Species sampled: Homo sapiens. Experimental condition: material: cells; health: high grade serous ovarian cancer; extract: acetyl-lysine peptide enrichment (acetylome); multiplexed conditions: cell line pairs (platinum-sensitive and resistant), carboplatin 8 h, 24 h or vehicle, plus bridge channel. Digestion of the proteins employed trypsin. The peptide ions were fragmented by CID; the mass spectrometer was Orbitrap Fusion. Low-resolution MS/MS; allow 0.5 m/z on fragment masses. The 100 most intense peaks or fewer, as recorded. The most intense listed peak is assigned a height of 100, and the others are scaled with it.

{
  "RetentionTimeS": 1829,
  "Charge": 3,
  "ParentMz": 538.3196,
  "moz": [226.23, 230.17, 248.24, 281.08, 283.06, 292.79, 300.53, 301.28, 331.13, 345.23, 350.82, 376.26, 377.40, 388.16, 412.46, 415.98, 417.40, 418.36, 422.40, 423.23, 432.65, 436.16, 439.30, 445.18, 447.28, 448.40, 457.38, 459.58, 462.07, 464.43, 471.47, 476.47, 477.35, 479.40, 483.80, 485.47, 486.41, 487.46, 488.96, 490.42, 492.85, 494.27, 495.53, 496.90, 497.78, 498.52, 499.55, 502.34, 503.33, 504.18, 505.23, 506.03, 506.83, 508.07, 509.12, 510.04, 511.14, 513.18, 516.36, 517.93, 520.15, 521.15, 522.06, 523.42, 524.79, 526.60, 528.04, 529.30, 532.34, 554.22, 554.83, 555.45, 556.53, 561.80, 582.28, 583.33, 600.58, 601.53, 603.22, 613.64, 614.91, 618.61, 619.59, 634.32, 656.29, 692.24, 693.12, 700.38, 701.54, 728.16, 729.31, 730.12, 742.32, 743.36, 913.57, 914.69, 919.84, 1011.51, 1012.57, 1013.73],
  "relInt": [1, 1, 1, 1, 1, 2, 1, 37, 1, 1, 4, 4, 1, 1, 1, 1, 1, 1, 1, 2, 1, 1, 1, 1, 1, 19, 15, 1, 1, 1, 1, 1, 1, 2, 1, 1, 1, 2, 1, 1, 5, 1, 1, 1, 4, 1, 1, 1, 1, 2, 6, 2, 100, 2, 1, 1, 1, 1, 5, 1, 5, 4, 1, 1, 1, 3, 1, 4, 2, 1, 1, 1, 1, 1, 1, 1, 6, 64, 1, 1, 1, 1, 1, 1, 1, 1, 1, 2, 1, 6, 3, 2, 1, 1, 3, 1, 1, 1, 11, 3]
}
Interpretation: [TMT6plex]-SAPGGGSK[Acetyl]VPQK[TMT6plex]
Probability correct: 99%
Alternative assignments: -
Monoisotopic mass: 1611.9350 Da
Explained intensity: 70%
Protein's organism: Homo sapiens
Stretches of unproven order: S1-K8, P10-Q11
Peak identities: 376.26 [y1], 601.53 [y3], 301.28 [y3++], 350.82 [y4++], 913.57 [b8], 1012.57 [b9], 506.83 [b9++], 448.40 [b8-H2O++], 497.78 [b9-H2O++], 457.38 [b8++ or a3], 377.40 [y1 13C], 914.69 [b8 13C], 1013.73 [b9 13C]